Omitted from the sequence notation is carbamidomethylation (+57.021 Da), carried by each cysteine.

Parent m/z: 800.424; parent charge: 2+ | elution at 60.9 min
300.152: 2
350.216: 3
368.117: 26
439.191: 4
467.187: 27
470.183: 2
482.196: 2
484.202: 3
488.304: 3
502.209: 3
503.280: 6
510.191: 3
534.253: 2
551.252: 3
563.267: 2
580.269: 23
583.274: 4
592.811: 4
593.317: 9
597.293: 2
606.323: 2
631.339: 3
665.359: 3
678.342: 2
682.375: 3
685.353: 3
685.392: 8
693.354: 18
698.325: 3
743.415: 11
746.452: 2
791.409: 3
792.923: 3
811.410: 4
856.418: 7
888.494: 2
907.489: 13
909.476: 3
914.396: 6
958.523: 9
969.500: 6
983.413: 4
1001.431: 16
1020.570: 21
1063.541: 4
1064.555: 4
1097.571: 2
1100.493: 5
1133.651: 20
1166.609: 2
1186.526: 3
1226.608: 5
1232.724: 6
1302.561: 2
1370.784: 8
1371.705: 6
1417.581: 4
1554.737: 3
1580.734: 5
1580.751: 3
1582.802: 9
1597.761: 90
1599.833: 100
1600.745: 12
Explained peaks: y4 at 503.280 | y5 +Q at 631.339 | y7 +YL at 907.489 | y8 +I at 1020.570 | y9 +I at 1133.651 | y10 +V at 1232.724 | y11(2+) +H at 685.392 | b3 +DDH at 368.117 | b4 +V at 467.187 | b5 +I at 580.269 | b6 +I at 693.354 | b7 +Y at 856.418 | b8 +L at 969.500 | b9 +Q at 1097.571 | b10 +E at 1226.608 | a4 at 439.191 | a6 at 665.359 | precursor-H2O(2+) at 791.409 | precursor at 1599.833 | HVI internal at 350.216 | YLQE internal at 534.253
Ranked matches:
1) DDHVIIYLQEVQK (99%)
Molecular formula: C72H114N18O23 | Calculated mass: 1598.8304 Da | Bonds covered: 9 of 12 | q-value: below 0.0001 | Measured neutral mass: 1598.833 Da | Order taken from the database: V11-K13
Probable second peptide in the scan: LADDSVSDTFFDNR (2+), giving b3 at 300.152 | b5 at 502.209 | y4 at 551.252 | y5 at 698.325 | y7 at 914.396 | y8 at 1001.431 | y9 at 1100.493 | y11 at 1302.561 | y12 at 1417.581

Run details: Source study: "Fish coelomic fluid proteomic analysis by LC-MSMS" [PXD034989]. Enzymatic digestion was performed using trypsin. Mass spectrometer: timsTOF Pro.